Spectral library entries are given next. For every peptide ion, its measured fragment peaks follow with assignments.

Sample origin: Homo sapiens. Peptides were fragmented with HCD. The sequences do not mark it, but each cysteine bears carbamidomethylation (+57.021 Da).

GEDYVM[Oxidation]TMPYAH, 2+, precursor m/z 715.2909
(487.2288,100) [y4]
(136.0753,76) [immonium Y]
(302.0975,74) [b3]
(866.3472,54) [y7]
(156.0768,45) [y1]
(187.0704,38) [b2]
(251.1017,36) [int(DY-CO)]
(867.3354,35)
(437.1643,32) [a4]
(719.3100,31) [y6]
(279.0965,30) [int(DY)]
(110.0715,29) [immonium H]
(227.1136,28) [y2]
(465.1598,27) [b4]
(965.4059,16) [y8]
(802.3454,15)
(536.2311,14)
(966.4257,13)
(235.1436,13)
(808.3865,13)
(129.1021,13)
(300.1193,13)
(159.0760,11) [a2]
(1128.4690,11) [y9]
(120.0808,11)
(1086.2507,10)
(217.1351,9)
(658.0761,9)
(249.0894,9) [int(M[Oxidation]T)]
(147.1127,9)
(521.7996,9)
(614.5574,8)
(265.1189,8)
(201.1228,7)
(305.1125,7)
(118.1578,7)
(155.1271,7)
(137.5819,7)
(189.0860,7)
(105.6369,6)
(102.9039,6)
(112.5472,6)
(100.5944,6)
(128.4625,6)
(107.3374,6)
Reliability: 95%

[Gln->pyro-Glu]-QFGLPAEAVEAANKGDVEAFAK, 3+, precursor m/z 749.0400
(908.9583,100) [y18++]
(606.6390,24)
(401.2179,21) [a4]
(606.3059,18)
(369.1770,16) [int(PAEA)]
(298.1395,16) [int(PAE)]
(120.0811,16) [immonium F]
(129.1024,15) [y1-H2O]
(143.1178,14)
(824.9130,13) [y16++]
(860.4277,12) [y17++]
(136.0757,12)
(1349.6593,12) [y13]
(468.2444,12) [int(PAEAV)]
(169.0972,12)
(509.9908,11)
(305.0986,11)
(1079.5377,10)
(760.8980,10)
(1220.6295,9) [y12]
(537.3192,9)
(259.1090,7) [b2]
(429.2101,6) [b4]
(141.1023,6)
(836.4194,6) [y8]
(1078.5554,6) [y10]
(1350.6809,5)
(269.1600,5)
(597.2841,5) [int(PAEAVE)]
(284.0083,5)
(147.1127,5) [y1]
(313.0255,5)
(1620.3534,4)
(249.1588,4)
(365.2178,4) [y3]
(1564.4087,4)
(1089.5381,4)
(922.4569,4)
(900.4697,4)
(436.2566,4) [y4]
(803.8095,4)
(929.4307,3)
(1002.5427,3)
(760.4001,3) [y15++]
(263.1419,3)
(740.3575,3)
(668.3122,3)
(270.1802,3)
(405.6225,3)
(201.0862,3)
(515.9285,3)
(476.2072,3)
(199.1114,3)
(110.0715,3)
(171.1125,2)
(246.1779,2)
(218.1486,2) [y2]
(305.9880,2)
(269.8999,2)
(175.1186,2)
(130.0863,2) [y1-NH3]
(176.7644,2)
(131.0816,2)
(120.0884,1)
Reliability: 99%

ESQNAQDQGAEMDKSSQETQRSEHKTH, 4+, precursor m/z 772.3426
(810.3648,100) [y21+++]
(847.3773,84)
(876.7297,75) [y23+++]
(914.7451,63) [y24+++]
(853.0508,59) [y22+++]
(512.2104,59) [b5-H2O]
(729.3362,47) [y19+++]
(309.1197,45)
(327.1301,40) [b3-H2O]
(1093.4998,36) [y19++]
(257.1245,35) [y2]
(441.1732,34) [b4-H2O]
(847.0463,32)
(766.3476,32)
(366.1398,30)
(909.0688,30)
(714.0734,28)
(965.4471,28) [y16++ isotope]
(714.3216,26)
(713.8226,25)
(1215.0482,23) [y21++]
(777.8680,22) [y13++]
(964.9494,20) [y16++]
(841.8997,19)
(1029.4716,19) [y17++]
(951.7590,18)
(396.1520,17)
(216.0977,16) [int(SQ)]
(903.3941,15)
(841.3748,15)
(442.1598,15) [b4-NH3]
(297.1193,15)
(804.3596,14)
(243.1089,14) [int(QN)]
(424.1463,14)
(871.0593,14)
(766.0211,14)
(899.4234,13) [y15++]
(686.9814,13)
(865.0490,13)
(1157.5273,13) [y20++]
(1065.0007,13)
(495.1855,13)
(226.0824,12)
(763.8397,12)
(314.1466,12) [int(QNA)]
(759.5840,12)
(239.1139,11) [y2-H2O]
(530.2194,11) [b5]
(562.2829,11) [y9++]
(734.3544,11) [y12++]
(759.3357,11)
(957.4359,10) [y25+++]
(709.8182,10)
(1086.9917,10)
(522.2787,10) [y4]
(413.1823,10)
(1020.9694,10)
(643.6298,10) [y16+++]
(244.0923,10) [int(QD)]
(1094.9872,10)
(1149.5079,10)
(1065.4850,9)
(1149.0238,9) [y20-NH3++]
Reliability: 99%

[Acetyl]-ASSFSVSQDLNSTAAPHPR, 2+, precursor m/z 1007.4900
(1393.6914,100) [y13]
(504.2113,66) [b5-H2O]
(506.2862,64) [y4]
(270.1099,53) [b3-H2O]
(603.2808,45) [b6-H2O]
(272.1728,45) [y2]
(417.1791,40) [b4-H2O]
(1063.5719,39) [y10]
(1178.6064,34) [y11]
(950.4845,32) [y9]
(577.3251,30) [y5]
(1579.8025,28) [y15]
(522.2213,28) [b5]
(836.4368,27) [y8]
(288.1210,25) [b3]
(1306.6479,23) [y12]
(435.1893,22) [b4]
(998.9775,22) [p-NH3++]
(648.3634,18) [y6]
(697.3489,17) [y13++]
(1064.5581,17)
(1492.7556,16) [y14]
(252.0985,16)
(1376.6639,16) [y13-NH3]
(1742.8021,11) [b17]
(851.9158,11)
(409.2326,6) [y3]
(790.4042,6) [y15++]
(998.4872,6) [p-H2O++]
(391.1633,6)
(989.9729,6)
(907.4510,5) [y17++]
(120.0818,5) [immonium F]
(175.1197,5) [y1]
(621.2866,5) [b6]
(863.9354,5) [y16++]
(1581.8459,5)
(749.4141,5) [y7]
(486.1960,4)
(1268.1497,4)
(708.3261,4) [b7]
(840.9228,4)
(304.1307,3)
(521.2957,3)
(235.1098,3) [int(SF)]
(201.7087,3)
(152.9437,2)
(183.0771,2) [b2-H2O]
(207.4972,2)
(163.5617,2)
(135.8154,2)
(133.9473,2)
(143.6284,2)
(118.7636,2)
Reliability: 99%